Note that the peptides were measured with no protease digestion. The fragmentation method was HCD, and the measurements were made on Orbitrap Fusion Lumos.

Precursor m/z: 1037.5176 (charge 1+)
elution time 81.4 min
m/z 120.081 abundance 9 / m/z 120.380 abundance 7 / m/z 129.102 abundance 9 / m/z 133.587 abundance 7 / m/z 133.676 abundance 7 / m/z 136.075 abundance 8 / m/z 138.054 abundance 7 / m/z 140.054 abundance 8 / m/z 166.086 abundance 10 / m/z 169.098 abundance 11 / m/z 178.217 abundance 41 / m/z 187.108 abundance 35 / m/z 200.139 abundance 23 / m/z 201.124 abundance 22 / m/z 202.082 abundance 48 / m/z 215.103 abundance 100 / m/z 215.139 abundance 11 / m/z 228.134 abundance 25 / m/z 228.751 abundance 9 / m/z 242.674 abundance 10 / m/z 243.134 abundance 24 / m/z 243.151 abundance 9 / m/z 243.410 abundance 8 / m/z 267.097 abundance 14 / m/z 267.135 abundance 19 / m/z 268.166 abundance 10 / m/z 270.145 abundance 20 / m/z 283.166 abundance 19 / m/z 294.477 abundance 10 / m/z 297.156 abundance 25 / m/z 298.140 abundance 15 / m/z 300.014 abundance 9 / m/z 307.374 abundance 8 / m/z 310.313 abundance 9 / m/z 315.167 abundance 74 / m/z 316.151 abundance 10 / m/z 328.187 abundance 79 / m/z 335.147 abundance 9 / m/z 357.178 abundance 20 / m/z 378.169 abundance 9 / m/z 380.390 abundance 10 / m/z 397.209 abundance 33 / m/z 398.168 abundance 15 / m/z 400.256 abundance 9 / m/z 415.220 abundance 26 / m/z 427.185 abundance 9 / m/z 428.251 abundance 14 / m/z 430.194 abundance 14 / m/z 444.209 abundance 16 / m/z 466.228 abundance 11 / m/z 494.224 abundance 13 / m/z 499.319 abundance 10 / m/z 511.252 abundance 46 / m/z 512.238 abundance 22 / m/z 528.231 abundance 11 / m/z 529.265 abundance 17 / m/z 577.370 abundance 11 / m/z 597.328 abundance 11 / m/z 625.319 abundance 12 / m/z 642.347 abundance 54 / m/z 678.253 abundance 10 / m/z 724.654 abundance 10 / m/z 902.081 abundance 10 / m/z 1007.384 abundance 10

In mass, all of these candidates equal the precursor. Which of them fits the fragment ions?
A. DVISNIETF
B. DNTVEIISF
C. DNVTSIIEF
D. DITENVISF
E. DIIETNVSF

Answer: A

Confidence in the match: 99%
Fragment annotation:
b2: 215.10
b3: 328.19
int(ISN): 315.17
b6: 642.35
b5-18: 511.25
a2: 187.11
b4-18: 397.21
b4: 415.22
int(ISN-18): 297.16
b5-17: 512.24
int(NIE): 357.18
y2: 267.14
b5: 529.27
int(SNIE): 444.21
int(ISNI): 428.25
b6-17: 625.32
y1: 166.09
immonium F: 120.08
y3-18: 378.17